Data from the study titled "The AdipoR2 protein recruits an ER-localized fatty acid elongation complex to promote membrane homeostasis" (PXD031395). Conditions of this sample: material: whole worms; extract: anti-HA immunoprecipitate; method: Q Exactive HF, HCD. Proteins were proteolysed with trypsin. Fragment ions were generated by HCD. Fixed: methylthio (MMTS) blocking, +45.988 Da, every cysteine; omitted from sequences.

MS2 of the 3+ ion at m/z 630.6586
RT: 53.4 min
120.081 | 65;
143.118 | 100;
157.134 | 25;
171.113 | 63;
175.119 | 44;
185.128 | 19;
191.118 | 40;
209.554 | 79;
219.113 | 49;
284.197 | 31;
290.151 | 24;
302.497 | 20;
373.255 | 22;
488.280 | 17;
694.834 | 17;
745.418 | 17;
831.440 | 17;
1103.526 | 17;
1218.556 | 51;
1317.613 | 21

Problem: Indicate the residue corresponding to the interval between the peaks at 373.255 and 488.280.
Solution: Measured gap 115.025 versus residue mass 115.027: a match to aspartate (D).

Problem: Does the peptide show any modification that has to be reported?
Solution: The answer is no.

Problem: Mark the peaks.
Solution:
* 175.119 = y1 +R
* 373.255 = y3 +VV
* 488.280 = y4 +D
* 745.418 = y6 +EK
* 1103.526 = y9 +NDE
* 1218.556 = y10 +D
* 1317.613 = y11 +V
* 694.834 = y12^2 +A
* 171.113 = b2 +AV
* 284.197 = b3 +I
* 143.118 = a2
* 157.134 = internal IA-CO
* 185.128 = internal IA
* 191.118 = internal AF-CO
* 219.113 = internal AF
* 290.151 = internal AFA
* 120.081 = immonium F

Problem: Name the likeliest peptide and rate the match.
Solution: {"AVIAFAVDNDEEKDVVR": "99%"}

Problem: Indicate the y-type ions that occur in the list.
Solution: y1, y3, y4, y6, y9, y10, y11 and y12.

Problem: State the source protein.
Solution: Importin N-terminal domain-containing protein (imb-3, Q9N5V3, Caenorhabditis elegans), residues 190 to 206.